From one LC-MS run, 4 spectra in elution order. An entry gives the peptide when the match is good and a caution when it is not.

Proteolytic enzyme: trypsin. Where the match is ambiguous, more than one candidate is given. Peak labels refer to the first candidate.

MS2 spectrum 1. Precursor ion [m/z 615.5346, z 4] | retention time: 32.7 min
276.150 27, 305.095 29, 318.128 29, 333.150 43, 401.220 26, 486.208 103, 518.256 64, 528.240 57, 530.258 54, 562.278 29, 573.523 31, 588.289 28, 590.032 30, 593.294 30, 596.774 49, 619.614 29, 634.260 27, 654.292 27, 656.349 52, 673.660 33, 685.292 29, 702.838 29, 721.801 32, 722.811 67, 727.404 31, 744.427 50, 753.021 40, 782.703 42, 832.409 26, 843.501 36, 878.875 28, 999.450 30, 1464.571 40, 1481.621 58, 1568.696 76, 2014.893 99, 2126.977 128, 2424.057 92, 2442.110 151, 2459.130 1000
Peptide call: not identified

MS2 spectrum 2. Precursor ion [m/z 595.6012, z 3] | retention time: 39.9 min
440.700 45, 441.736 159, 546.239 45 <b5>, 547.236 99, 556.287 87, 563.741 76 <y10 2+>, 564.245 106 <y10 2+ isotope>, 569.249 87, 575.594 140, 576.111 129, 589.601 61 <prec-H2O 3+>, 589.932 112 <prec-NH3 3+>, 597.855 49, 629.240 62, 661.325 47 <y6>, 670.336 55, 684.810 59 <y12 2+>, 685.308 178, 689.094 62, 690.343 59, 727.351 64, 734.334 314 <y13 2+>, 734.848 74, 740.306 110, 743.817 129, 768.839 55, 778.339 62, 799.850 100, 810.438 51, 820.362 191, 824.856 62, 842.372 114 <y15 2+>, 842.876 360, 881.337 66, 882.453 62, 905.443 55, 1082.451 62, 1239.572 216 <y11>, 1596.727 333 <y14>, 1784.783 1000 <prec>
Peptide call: TSEVEIVEAQTVC(+57.02)PGK and a calcium ion in place of two protons (+37.947 Da), position not fixed by the fragments (0.40)

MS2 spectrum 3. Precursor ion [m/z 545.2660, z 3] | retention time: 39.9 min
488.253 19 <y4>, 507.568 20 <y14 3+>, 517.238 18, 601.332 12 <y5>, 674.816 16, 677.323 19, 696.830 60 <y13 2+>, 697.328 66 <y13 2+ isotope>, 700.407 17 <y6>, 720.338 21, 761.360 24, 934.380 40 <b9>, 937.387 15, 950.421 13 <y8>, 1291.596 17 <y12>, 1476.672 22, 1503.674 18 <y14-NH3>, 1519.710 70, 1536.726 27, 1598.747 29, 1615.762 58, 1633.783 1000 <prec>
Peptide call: LQTNGAVPDVLQQGR, carrying a calcium ion in place of two protons (+37.947 Da) at an undetermined site (0.40)

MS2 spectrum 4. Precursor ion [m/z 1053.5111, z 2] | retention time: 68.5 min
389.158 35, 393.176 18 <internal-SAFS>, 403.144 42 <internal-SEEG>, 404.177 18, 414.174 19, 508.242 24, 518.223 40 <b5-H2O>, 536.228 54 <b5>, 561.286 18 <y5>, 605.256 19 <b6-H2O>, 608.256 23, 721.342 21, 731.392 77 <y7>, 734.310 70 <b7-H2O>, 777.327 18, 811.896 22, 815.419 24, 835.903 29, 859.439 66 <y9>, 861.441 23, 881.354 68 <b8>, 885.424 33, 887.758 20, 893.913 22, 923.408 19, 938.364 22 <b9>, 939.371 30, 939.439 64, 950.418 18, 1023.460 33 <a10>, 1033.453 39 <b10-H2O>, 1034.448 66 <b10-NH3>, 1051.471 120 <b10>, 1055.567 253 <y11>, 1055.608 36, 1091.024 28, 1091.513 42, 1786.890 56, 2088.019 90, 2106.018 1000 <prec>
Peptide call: TQ(+0.98)SAFSEEGLPVGAGLEDLGK (0.85)